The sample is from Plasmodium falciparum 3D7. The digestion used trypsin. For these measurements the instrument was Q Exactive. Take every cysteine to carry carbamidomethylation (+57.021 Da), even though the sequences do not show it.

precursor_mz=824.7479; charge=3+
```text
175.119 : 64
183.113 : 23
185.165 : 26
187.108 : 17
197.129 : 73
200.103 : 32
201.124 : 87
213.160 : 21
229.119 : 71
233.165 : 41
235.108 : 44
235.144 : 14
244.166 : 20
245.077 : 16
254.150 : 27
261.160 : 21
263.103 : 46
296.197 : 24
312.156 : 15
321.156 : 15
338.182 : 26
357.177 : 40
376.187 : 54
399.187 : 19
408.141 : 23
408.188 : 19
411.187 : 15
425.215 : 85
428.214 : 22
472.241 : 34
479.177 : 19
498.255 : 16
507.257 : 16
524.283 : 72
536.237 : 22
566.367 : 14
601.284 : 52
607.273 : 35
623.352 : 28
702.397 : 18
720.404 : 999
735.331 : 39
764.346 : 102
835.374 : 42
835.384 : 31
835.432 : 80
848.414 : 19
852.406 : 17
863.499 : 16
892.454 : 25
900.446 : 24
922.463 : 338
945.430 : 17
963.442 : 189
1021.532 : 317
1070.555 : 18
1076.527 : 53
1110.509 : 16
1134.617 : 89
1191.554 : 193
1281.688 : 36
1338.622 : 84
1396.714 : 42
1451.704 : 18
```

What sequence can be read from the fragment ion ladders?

The neutral mass calculated from the precursor m/z 824.7479 and charge 3+ is 2471.222 Da.

In the y series, reading runs from the C-terminus and begins at water plus a proton (19.018):
y1 175.119: +156.101 = R
y2 338.182: +163.063 = Y
y3 425.215: +87.033 = S
y4 524.283: +99.068 = V
y5 623.352: +99.069 = V
y6 720.404: +97.052 = P
y7 835.432: +115.028 = D
y8 922.463: +87.031 = S
y9 1021.532: +99.069 = V
y10 1134.617: +113.085 = L/I
y11 1281.688: +147.071 = F
y12 1396.714: +115.026 = D
Delta (MH+ - last y): 1075.52 = an open gap

b-ion ladder, read starting at the N-terminus, from a single proton (1.007):
b2 229.119: +228.112 = possibly D + L/I, or E + V, or M + P (order not shown)
b4 472.241: +243.122 = possibly D + K, or R + S (order not shown)
b5 601.284: +129.043 = E
b6 764.346: +163.062 = Y
b7 835.384: +71.038 = A
b8 963.442: +128.058 = Q
b9 1076.527: +113.085 = L/I
b10 1191.554: +115.027 = D
b11 1338.622: +147.068 = F
b12 1451.704: +113.082 = L/I

That gives <gap 228.112><gap 243.122>EYAQLDFLVSDPVVSYR; these steps do not settle the rest. I and L are not distinguished.

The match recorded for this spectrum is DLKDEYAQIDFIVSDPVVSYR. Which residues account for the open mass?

228.112: DL, 228.111 by calculation
243.122: KD, 243.122 by calculation
Whole peptide: calculated 2471.222 Da, measured 2471.222.

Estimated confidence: 99%
Assignments:
175.119  y1
185.165  internal IV-28
187.108  internal VS
197.129  internal PV
200.103  internal AQ
201.124  a2
213.160  internal IV
229.119  b2
233.165  internal FI-28
235.108  internal YA
245.077  internal DE
261.160  internal FI
263.103  internal DF
296.197  internal PVV
312.156  internal DPV
321.156  y2-17
338.182  y2
357.177  internal QID
376.187  internal IDF
399.187  internal VSDP
408.141  internal DEY
408.188  y3-17
425.215  y3
428.214  internal AQID
472.241  b4
479.177  internal DEYA
507.257  y4-17
524.283  y4
536.237  internal KDEY
601.284  b5
623.352  y5
702.397  y6-18
720.404  y6
764.346  b6
835.384  b7
835.432  y7
922.463  y8
945.430  b8-18
963.442  b8
1021.532  y9
1076.527  b9
1134.617  y10
1191.554  b10
1281.688  y11
1338.622  b11
1396.714  y12
1451.704  b12